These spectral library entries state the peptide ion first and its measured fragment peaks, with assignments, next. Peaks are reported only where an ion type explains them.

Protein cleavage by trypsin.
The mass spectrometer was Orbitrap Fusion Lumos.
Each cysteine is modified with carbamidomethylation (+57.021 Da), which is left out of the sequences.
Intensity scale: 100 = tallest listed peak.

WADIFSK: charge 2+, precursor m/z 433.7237
101.107 (I=1) "immonium K"
120.081 (I=19) "immonium F"
129.102 (I=19) "y1-H2O"
130.086 (I=10) "y1-NH3"
147.113 (I=19) "y1"
159.091 (I=100) "immonium W"
201.123 (I=8) "DI-CO internal"
207.113 (I=2) "FS-CO internal"
216.134 (I=12) "y2-H2O"
229.118 (I=6) "DI internal"
230.128 (I=13) "a2"
234.144 (I=52) "y2"
235.107 (I=6) "FS internal"
258.123 (I=5) "b2"
300.155 (I=21) "ADI internal"
348.190 (I=2) "IFS internal"
363.202 (I=5) "y3-H2O"
373.148 (I=3) "b3"
381.212 (I=52) "y3"
447.226 (I=3) "ADIF internal"
494.296 (I=23) "y4"
591.310 (I=4) "y5-H2O"
609.323 (I=29) "y5"
662.346 (I=4) "y6-H2O"
680.360 (I=63) "y6"
Chance of being right: 0.99

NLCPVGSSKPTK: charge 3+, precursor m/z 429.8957
129.102 (I=37) "y1-H2O"
130.086 (I=9) "y1-NH3"
133.043 (I=20) "immonium C(cam)"
147.112 (I=22) "y1"
169.133 (I=35) "PV-CO internal"
197.128 (I=12) "PV internal"
198.122 (I=4) "SK-H2O internal"
199.107 (I=4) "PT internal"
200.139 (I=63) "a2"
211.107 (I=6) "b2-NH3"
216.134 (I=7) "SK internal"
228.134 (I=10) "b2"
248.161 (I=5) "y2"
327.202 (I=7) "y3-H2O"
345.213 (I=43) "y3"
357.159 (I=19) "CPV internal"
388.163 (I=6) "b3"
473.308 (I=4) "y4"
521.771 (I=7) "y10-H2O++"
556.306 (I=7) "PVGSSK internal"
560.340 (I=5) "y5"
647.373 (I=11) "y6"
686.380 (I=12) "y7-H2O"
704.392 (I=100) "y7"
803.459 (I=42) "y8"
882.501 (I=7) "y9-H2O"
900.513 (I=56) "y9"
1043.521 (I=21) "y10-NH3"
1060.544 (I=14) "y10"
Chance of being right: 0.99

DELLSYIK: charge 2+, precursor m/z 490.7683
102.055 (I=7) "immonium E"
129.102 (I=7) "y1-H2O"
130.086 (I=8) "y1-NH3"
136.076 (I=14) "immonium Y"
147.113 (I=21) "y1"
199.180 (I=8) "LL-CO internal"
201.123 (I=2) "LS internal"
217.081 (I=100) "a2"
223.107 (I=6) "SY-CO internal"
227.066 (I=1) "b2-H2O"
227.175 (I=7) "LL internal"
242.186 (I=3) "y2-H2O"
245.076 (I=93) "b2"
251.102 (I=13) "SY internal"
260.196 (I=26) "y2"
296.197 (I=6) "LLS-H2O internal"
312.191 (I=1) "y5++"
314.207 (I=8) "LLS internal"
330.168 (I=2) "a3"
340.151 (I=2) "b3-H2O"
346.175 (I=21) "LSY-H2O internal"
358.160 (I=14) "b3"
364.186 (I=20) "LSY internal"
423.260 (I=16) "y3"
477.270 (I=11) "LLSY internal"
510.291 (I=59) "y4"
605.366 (I=4) "y5-H2O"
623.375 (I=69) "y5"
718.448 (I=2) "y6-H2O"
736.459 (I=72) "y6"
847.493 (I=2) "y7-H2O"
Chance of being right: 0.99

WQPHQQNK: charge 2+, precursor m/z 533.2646
129.102 (I=4) "y1-H2O"
147.112 (I=1) "y1"
159.091 (I=44) "immonium W"
226.118 (I=2) "QP internal"
235.118 (I=8) "PH internal"
257.123 (I=1) "QQ internal"
261.155 (I=3) "y2"
266.124 (I=1) "b4-H2O++"
287.150 (I=3) "a2"
298.118 (I=27) "b2-NH3"
315.145 (I=12) "b2"
327.666 (I=4) "y5++"
363.177 (I=8) "QPH internal"
371.204 (I=1) "y3-H2O"
372.187 (I=2) "y3-NH3"
389.214 (I=2) "y3"
491.235 (I=4) "QPHQ internal"
499.261 (I=5) "y4-H2O"
500.246 (I=9) "y4-NH3"
517.273 (I=8) "y4"
637.305 (I=1) "y5-NH3"
654.329 (I=9) "y5"
734.363 (I=6) "y6-NH3"
751.383 (I=100) "y6"
862.419 (I=8) "y7-NH3"
Chance of being right: 0.99